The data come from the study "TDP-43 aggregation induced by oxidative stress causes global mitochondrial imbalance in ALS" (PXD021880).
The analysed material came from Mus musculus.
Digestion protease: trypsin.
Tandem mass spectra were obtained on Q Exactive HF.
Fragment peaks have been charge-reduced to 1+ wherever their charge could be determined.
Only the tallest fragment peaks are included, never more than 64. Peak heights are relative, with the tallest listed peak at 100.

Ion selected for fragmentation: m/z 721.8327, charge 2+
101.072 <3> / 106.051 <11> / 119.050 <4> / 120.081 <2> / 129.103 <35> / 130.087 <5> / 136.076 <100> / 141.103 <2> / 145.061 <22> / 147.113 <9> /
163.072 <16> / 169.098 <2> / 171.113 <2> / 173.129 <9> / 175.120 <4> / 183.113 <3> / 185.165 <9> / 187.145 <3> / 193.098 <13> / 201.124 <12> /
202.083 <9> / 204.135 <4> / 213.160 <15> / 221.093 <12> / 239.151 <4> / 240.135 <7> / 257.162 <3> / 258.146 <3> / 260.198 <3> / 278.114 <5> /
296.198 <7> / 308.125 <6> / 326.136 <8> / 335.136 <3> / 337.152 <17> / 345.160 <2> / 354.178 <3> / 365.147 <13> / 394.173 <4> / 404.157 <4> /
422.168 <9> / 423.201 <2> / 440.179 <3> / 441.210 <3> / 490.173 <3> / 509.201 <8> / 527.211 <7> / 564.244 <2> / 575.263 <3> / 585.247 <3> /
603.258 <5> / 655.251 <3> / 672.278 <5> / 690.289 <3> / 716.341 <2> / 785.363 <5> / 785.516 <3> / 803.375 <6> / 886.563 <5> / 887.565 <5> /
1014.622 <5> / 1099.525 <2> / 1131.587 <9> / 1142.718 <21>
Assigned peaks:
mz,ion
136.076,Imm-Y
145.061,y2-H2O
163.072,y2
193.098,internal-GY-CO
365.147,y4-H2O
221.093,internal-GY
201.124,b2
106.051,y1
173.129,a2
202.083,internal-GGS
422.168,y5-H2O
509.201,y6-H2O
326.136,y3
240.135,internal-SIG-H2O
296.198,b3-H2O
527.211,y6
308.125,y3-H2O
803.375,b9
278.114,internal-GGY
785.363,b9-H2O
335.136,internal-GGYG
258.146,internal-SIG
440.179,y5
183.113,b2-H2O
1099.525,b13-H2O
171.113,internal-IG
345.160,internal-C[+57.0215]AI
Candidates:
1. ISIGGGSC[+57.0215]AISGGYGS (0.90)
Modifications: carbamidomethylation on C8
Elemental formula: C59H95N17O23S
Monoisotopic mass: 1441.6507 Da
Precursor error: +0.1 ppm
Share of listed intensity explained: 58%
Cleavages seen: 7 of 15
Measured neutral mass: 1441.651 Da